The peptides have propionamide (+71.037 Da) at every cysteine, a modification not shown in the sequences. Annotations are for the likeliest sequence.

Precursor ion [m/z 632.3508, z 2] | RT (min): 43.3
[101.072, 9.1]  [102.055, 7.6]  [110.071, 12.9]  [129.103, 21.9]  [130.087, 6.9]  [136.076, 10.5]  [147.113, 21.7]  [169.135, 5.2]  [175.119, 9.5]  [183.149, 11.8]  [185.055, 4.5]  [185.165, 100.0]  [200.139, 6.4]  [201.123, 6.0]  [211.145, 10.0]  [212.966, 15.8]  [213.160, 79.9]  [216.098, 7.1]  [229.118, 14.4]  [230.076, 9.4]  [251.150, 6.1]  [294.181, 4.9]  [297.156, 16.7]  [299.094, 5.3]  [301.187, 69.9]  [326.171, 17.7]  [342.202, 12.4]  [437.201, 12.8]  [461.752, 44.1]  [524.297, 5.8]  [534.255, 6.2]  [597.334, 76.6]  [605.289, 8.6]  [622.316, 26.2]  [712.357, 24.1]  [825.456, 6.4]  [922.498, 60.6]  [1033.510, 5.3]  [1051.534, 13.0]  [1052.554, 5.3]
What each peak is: {"185.165": "a2", "213.160": "b2", "597.334": "y6", "301.187": "y3", "922.498": "y9", "461.752": "y9++", "622.316": "int(PLDPAQ)", "712.357": "y7", "129.103": "y1-H2O", "147.113": "y1", "326.171": "int(VEP)", "297.156": "int(PAQ)", "229.118": "int(VE)", "1051.534": "y10", "342.202": "b3", "183.149": "int(PL-CO)", "211.145": "int(PL)", "101.072": "imm(Q)", "102.055": "imm(E)", "130.087": "y1-NH3", "201.123": "int(VE-CO)"}
Possible sequences: {"LVEPLDPAQPGK": 0.99}
Theoretical neutral mass: 1262.6871 Da | Precursor mass error: -0.0 ppm | Backbone bonds with an ion: 6 of 11 | Protein match: Cytoplasmic aconitate hydratase (ACO1, Q0VCU1) | Observed mass: 1262.687 Da

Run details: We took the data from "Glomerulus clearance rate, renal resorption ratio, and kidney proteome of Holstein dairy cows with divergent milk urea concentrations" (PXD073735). Organism of origin: Bos taurus. Sample details: strain: German Holstein; material: kidney cortex and medulla; medium: total mixed ration, 15% crude protein. Protease for the digest: trypsin. Analysis was carried out on Q Exactive HF.